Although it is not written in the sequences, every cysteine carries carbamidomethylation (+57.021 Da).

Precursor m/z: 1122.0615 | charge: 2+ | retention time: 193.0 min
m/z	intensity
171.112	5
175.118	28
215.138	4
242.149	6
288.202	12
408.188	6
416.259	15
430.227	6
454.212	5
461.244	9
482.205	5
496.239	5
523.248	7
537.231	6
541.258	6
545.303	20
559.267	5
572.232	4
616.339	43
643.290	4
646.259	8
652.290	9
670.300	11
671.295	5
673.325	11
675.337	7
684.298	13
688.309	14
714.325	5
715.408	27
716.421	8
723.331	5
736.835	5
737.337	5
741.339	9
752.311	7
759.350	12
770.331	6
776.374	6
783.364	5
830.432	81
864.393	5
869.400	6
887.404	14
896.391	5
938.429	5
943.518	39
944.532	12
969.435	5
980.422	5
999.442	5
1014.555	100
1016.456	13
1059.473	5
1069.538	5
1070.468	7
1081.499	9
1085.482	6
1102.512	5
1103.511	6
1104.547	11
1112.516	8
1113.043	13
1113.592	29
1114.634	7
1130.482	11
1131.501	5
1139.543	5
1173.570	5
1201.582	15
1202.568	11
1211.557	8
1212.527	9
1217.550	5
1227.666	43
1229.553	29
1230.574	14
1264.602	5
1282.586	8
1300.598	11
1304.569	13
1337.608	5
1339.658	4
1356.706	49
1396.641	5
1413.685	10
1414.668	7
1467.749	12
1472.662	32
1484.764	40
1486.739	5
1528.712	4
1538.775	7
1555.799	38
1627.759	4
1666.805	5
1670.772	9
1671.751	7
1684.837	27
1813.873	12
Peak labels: 1014.555 -> y9 | 830.432 -> y7 | 1356.706 -> y12 | 1227.666 -> y11 | 616.339 -> y5 | 1484.764 -> y13 | 943.518 -> y8 | 1555.799 -> y14 | 1229.553 -> b12 | 175.118 -> y1 | 1684.837 -> y15 | 715.408 -> y6 | 545.303 -> y4 | 416.259 -> y3 | 887.404 -> b9 | 688.309 -> b7 | 1113.043 -> parent-H2O++ | 1016.456 -> b10 | 288.202 -> y2 | 759.350 -> b8 | 1813.873 -> y16 | 1467.749 -> y13-NH3 | 1130.482 -> b11 | 1300.598 -> b13 | 670.300 -> b7-H2O | 1413.685 -> b14 | 741.339 -> b8-H2O | 1212.527 -> b12-NH3 | 1282.586 -> b13-H2O | 1211.557 -> b12-H2O | 1538.775 -> y14-NH3 | 541.258 -> b6-H2O | 242.149 -> b3 | 430.227 -> b5 | 869.400 -> b9-H2O | 559.267 -> b6 | 171.112 -> b2 | 1396.641 -> b14-NH3 | 1528.712 -> b15 | 1627.759 -> b16
Rank 1: LGASTEEAQENVAIDVAEQIR [0.99]
Mods: none
Molecular formula: C93H155N27O37
Calculated monoisotopic mass: 2242.1077 Da
Intensity explained: 64%
Bonds covered: 18 of 20
Measured neutral mass: 2242.108 Da
Specificity: one end was not made by the enzyme
Order taken from the database: L1-G2, S4-T5

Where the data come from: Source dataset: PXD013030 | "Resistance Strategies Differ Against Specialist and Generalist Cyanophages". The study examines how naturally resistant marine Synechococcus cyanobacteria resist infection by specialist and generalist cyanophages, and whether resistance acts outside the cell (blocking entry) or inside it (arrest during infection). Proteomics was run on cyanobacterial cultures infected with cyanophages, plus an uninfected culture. Experimental condition: organism: Synechococcus; treatment: cyanophage infection. The proteins were cleaved with trypsin. Acquisition details: instrument Q Exactive, fragmentation HCD.